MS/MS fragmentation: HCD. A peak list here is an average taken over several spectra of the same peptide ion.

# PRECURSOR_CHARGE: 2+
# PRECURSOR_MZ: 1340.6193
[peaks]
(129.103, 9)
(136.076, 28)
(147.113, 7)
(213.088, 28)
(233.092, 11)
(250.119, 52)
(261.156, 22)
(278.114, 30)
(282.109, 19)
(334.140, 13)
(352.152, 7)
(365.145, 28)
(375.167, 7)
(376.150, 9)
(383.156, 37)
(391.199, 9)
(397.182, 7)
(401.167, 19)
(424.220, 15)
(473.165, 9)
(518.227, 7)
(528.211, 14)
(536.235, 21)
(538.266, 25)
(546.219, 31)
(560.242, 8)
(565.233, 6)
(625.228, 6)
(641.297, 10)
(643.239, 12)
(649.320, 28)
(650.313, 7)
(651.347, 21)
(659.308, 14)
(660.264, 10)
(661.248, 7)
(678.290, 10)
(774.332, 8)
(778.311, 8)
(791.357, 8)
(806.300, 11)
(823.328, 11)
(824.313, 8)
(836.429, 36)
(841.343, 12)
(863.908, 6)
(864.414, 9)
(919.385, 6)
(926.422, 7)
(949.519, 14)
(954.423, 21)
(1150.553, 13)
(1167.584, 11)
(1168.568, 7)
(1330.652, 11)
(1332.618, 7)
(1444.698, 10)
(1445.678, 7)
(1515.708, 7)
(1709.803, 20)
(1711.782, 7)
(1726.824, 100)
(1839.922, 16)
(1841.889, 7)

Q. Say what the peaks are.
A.
129.103,y1-H2O
136.076,imm. Y
147.113,y1
213.088,internal PD
250.119,a2
261.156,y2
278.114,b2
334.140,internal STY-H2O
352.152,internal STY
375.167,b3
376.150,internal YPD
391.199,internal LNY
397.182,internal PNAN
401.167,internal PDST
424.220,y3
473.165,b4-NH3
538.266,y4
560.242,internal PNANY
651.347,y5
660.264,b6-H2O
661.248,b6-NH3
778.311,internal PNANYW(+31.99)
823.328,b7-H2O
824.313,b7-NH3
836.429,y7
841.343,b7
863.908,y14(2+)
864.414,y14(2+)+i
926.422,a8
949.519,y8
954.423,b8
1150.553,y9-NH3
1167.584,y9
1168.568,y9+i
1330.652,y10
1444.698,y11
1445.678,y11+i
1515.708,y12
1709.803,y14-NH3
1726.824,y14
1839.922,y15

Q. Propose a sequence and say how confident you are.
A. NYPDSTYLPNANYW(+31.99)LGQLNYNK
Estimated confidence: 99%